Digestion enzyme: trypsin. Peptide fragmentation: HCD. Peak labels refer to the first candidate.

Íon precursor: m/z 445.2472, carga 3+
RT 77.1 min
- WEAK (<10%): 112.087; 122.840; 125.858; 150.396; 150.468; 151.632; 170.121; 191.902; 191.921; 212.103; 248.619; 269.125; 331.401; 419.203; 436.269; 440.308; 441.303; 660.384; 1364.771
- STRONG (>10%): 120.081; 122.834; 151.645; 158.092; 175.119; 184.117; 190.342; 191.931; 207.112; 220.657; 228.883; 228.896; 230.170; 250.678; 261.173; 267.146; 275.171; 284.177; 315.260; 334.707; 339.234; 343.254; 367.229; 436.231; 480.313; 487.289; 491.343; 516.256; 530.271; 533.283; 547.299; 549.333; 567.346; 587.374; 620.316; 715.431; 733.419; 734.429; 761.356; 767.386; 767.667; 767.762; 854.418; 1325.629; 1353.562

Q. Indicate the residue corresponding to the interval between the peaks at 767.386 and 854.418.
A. For a gap of 87.032, the match is serine (S), with residue mass 87.032.

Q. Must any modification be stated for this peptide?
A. Yes, as follows: a TMT 6/10/11-plex tag on the N-terminus.

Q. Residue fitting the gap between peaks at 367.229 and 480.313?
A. Peak-to-peak difference 113.084; matches leucine or isoleucine (L/I), residue mass 113.084.

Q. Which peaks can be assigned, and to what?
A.
175.119  y1
436.231  y3
533.283  y4
267.146  y4^2
620.316  y5
767.386  y6
854.418  y7
367.229  b1
184.117  b1^2
480.313  b2
567.346  b3
284.177  b3^2
158.092  y1-NH3
419.203  y3-NH3
516.256  y4-NH3
549.333  b3-H2O
275.171  b3-H2O^2
339.234  a1
212.103  internal PN
112.087  immonium R-NH3
120.081  immonium F
230.170  cleaved tag

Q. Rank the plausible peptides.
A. [TMT6plex]-HLSFSPNFR - 99%